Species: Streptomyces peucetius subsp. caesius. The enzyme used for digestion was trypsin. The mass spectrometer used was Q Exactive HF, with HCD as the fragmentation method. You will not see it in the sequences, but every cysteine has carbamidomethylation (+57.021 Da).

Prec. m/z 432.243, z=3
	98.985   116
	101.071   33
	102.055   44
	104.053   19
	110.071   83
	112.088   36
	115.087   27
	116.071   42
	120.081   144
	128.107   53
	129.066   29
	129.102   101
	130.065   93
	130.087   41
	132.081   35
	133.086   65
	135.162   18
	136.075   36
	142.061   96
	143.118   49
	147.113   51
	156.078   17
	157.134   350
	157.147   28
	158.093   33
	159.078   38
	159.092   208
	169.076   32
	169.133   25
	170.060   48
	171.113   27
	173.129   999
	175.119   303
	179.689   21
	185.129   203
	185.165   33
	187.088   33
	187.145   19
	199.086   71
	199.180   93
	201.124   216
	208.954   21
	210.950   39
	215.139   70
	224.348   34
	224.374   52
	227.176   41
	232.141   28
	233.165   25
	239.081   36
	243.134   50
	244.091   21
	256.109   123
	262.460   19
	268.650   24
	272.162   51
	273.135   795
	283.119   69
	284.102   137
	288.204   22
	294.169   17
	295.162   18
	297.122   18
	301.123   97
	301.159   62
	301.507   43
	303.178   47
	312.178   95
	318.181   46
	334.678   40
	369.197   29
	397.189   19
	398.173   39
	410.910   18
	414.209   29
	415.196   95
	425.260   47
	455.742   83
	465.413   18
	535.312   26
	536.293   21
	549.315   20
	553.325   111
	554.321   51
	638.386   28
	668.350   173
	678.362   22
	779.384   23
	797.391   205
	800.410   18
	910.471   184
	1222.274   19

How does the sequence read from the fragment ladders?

At charge 3+, a precursor m/z of 432.243 gives a neutral mass of 1293.707 Da.

The y ladder begins at 19.018 (water plus a proton) and is read from the C-terminus:
y1 175.119: +156.101 = R
y2 312.178: +137.059 = H
y3 425.260: +113.082 = L/I
y4 553.325: +128.065 = Q
y5 668.350: +115.025 = D
y6 797.391: +129.041 = E
y7 910.471: +113.080 = L/I
Last y -> MH+ (whole peptide): 384.24 = a gap, not read here

The b series is read from the N-terminus and starts from a proton (1.007):
b2 201.124: +200.117 = a gap (could be L/I + S, or T + V, in either order)
b3 272.162: +71.038 = A

Across the two ladders, b 272.162 to the complement of y 910.471: 113.09 = L/I

These steps get as far as [200.117]ALLEDQLHR, leaving the gaps open. Leu and Ile weigh the same, so both are written L.

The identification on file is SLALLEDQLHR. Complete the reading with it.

200.117 Da is SL, whose residues add up to 200.116.
Peptide mass: 1293.704 Da (calculated).

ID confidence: 99%
Marked peaks:
* 101.071 = imm. Q
* 102.055 = imm. E
* 110.071 = imm. H
* 112.088 = imm. R-NH3
* 158.093 = y1-NH3
* 173.129 = a2
* 175.119 = y1
* 201.124 = b2
* 268.650 = y4-NH3++
* 272.162 = b3
* 294.169 = y2-H2O
* 312.178 = y2
* 334.678 = y5++
* 425.260 = y3
* 455.742 = y7++
* 535.312 = y4-H2O
* 536.293 = y4-NH3
* 553.325 = y4
* 668.350 = y5
* 779.384 = y6-H2O
* 797.391 = y6
* 910.471 = y7